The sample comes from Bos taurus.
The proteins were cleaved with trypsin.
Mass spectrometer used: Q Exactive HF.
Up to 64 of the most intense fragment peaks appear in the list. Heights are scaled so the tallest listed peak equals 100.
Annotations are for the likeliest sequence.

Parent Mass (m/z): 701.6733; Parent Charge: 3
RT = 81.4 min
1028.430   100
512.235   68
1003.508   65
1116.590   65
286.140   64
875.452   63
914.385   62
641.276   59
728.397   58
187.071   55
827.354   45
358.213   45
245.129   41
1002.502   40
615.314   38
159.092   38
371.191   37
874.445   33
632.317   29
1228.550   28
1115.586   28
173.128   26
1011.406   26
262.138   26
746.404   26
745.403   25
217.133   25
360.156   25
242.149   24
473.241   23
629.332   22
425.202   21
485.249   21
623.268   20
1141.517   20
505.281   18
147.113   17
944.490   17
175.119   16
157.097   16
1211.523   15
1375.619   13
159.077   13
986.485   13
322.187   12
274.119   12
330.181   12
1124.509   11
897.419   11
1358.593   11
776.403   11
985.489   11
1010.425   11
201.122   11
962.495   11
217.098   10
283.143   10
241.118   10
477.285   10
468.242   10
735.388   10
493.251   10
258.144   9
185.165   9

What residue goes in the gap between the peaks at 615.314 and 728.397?
The step is 113.083; leucine or isoleucine (L/I) has residue mass 113.084 and matches it.

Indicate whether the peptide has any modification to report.
No, nothing to report.

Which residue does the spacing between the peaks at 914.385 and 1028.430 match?
The two peaks differ by 114.045; this matches asparagine (N), residue mass 114.043.

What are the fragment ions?
y1 (147.11), b2 (157.10), W immonium (159.09), internal SI-CO (173.13), internal SI (201.12), internal PF-CO (217.13), internal PF (245.13), y2 (262.14), internal SW (274.12), internal PFL (358.21), internal DPF (360.16), b4 (371.19), y3 (425.20), b5 (468.24), internal DPFL (473.24), internal PFLF (505.28), y4 (512.24), b6 (615.31), y5-H2O (623.27), y5 (641.28), b7 (728.40), y6 (827.35), y7 (914.39), b9-H2O (944.49), b9 (962.50), y8-H2O (1010.43), y8-NH3 (1011.41), y8 (1028.43), y9 (1141.52), y10-NH3 (1211.52), y10 (1228.55), y11-NH3 (1358.59), y11 (1375.62)

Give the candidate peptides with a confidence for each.
VGVDPFLFSINSWESYDK 99%
Probably mixed in: DAVLQELFYFR/2 at m/z 700.86, with y1 (175.12), b2 (187.07), b3 (286.14), y2 (322.19), y3 (485.25), y4 (632.32), y5 (745.40), y6 (874.45), y7 (1002.50), y8 (1115.59)